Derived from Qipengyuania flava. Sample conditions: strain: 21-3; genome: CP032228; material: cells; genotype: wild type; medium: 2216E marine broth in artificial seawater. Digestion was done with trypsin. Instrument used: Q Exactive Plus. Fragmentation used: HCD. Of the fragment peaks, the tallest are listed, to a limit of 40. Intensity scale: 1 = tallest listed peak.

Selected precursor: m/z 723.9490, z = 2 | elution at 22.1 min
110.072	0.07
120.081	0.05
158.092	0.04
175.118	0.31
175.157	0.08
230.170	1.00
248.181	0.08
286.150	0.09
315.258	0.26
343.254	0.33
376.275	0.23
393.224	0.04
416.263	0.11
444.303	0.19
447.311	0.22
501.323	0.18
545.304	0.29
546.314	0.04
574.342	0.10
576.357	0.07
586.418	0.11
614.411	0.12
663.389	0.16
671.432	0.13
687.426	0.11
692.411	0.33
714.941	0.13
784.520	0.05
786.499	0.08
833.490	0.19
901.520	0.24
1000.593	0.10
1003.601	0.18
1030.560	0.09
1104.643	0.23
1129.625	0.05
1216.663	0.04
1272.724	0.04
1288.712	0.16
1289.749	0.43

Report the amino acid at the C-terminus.
Lysine, K.

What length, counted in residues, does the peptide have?
Its length is 10 residues.

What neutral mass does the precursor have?
1445.883 Da; that is (m/z − 1.00728) times 2.

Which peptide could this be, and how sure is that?
[+229.1629]-ITGLGLSEAK[+229.1629]
Posterior probability: 0.99
Not ruled out: -

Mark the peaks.
230.170 → cleaved tag
315.258 → a1
343.254 → b1
376.275 → y1
444.303 → b2
447.311 → y2
501.323 → b3
576.357 → y3
586.418 → a4
614.411 → b4
663.389 → y4
671.432 → b5
714.941 → precursor-H2O++
784.520 → b6
833.490 → y6
1000.593 → b8
1003.601 → y8
1104.643 → y9